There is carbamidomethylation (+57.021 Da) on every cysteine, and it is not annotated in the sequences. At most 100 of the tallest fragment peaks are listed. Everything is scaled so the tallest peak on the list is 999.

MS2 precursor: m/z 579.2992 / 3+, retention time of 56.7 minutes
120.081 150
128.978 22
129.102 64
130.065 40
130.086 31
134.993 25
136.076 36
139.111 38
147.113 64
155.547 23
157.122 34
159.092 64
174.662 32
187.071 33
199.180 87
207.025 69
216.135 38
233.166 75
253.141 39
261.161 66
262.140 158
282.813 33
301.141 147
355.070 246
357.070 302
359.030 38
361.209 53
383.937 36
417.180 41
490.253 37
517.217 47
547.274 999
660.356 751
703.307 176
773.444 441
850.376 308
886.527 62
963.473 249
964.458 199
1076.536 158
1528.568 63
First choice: SKDEGWFLILGEVDK
Reliability: 0.90
Modifications: none
Formula: C80H122N18O25
Intensity explained: 68%
Backbone bonds with an ion: 10 of 14
Source protein: Activating signal cointegrator 1 complex subunit 3 (ASCC3, Q8N3C0)
Protein positions: 2110-2124
Neutral mass: 1734.876 Da
Order not shown by the fragments: S1-K2, D3-W6
Matched peaks: {"y1": 147.113, "y2": 262.140, "y3": 361.209, "y4": 490.253, "y5": 547.274, "y6": 660.356, "y7": 773.444, "y8": 886.527, "b2": 216.135, "b6": 703.307, "b7": 850.376, "b9": 1076.536, "y1-18": 129.102, "y1-17": 130.086, "b7-17^2": 417.180, "internal EG": 187.071, "internal FL-28": 233.166, "internal FL": 261.161, "imm F": 120.081, "imm W": 159.092}

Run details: Sample: Homo sapiens. Proteins were cut into peptides with trypsin. Fragmentation was done with HCD.